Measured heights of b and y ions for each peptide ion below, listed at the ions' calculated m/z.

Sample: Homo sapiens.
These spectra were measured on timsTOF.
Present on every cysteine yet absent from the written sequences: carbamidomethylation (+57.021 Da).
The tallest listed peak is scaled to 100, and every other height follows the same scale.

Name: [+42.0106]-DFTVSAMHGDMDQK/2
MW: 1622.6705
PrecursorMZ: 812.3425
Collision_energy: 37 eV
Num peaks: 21
275.171 67 y_2
305.113 73 b_2
390.198 55 y_3
406.161 20 b_3
505.229 60 b_4
521.239 27 y_4
592.261 52 b_5
636.266 30 y_5
663.298 36 b_6
693.287 82 y_6
794.339 31 b_7
830.346 20 y_7
931.398 50 b_8
961.387 16 y_8
1032.424 34 y_9
1103.446 100 b_10
1119.456 27 y_10
1218.524 21 y_11
1234.487 32 b_11
1349.514 27 b_12
1477.572 62 b_13

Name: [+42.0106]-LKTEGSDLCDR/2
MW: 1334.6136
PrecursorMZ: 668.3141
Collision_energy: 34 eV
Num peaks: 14
284.197 55 b_2
385.245 57 b_3
450.177 23 y_3
514.287 55 b_4
563.261 17 y_4
658.341 33 b_6
678.288 44 y_5
765.320 39 y_6
773.368 17 b_7
822.341 28 y_7
886.452 27 b_8
951.384 50 y_8
1052.431 100 y_9
1161.509 36 b_10

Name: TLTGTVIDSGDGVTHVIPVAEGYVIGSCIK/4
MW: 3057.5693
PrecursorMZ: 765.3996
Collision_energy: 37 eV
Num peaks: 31
316.187 24 b_3
339.186 20 y_6++
373.208 17 b_4
388.720 43 y_7++
420.228 20 y_3
470.252 17 y_8++
474.256 22 b_5
507.260 25 y_4
564.281 80 y_5
573.324 49 b_6
648.337 11 y_12++
677.365 100 y_6
686.408 23 b_7
776.433 13 y_7
777.394 39 b_16++
801.435 12 b_8
833.936 31 b_17++
882.462 36 b_18++
931.997 20 b_19++
939.497 28 y_8
967.515 22 b_20++
971.527 7 y_18++
996.518 31 y_9
1060.516 22 b_11
1060.547 43 b_22++
1086.062 49 y_21++
1125.561 30 y_10
1142.079 25 b_23++
1187.091 28 y_23++
1243.633 30 y_24++
1317.653 8 b_14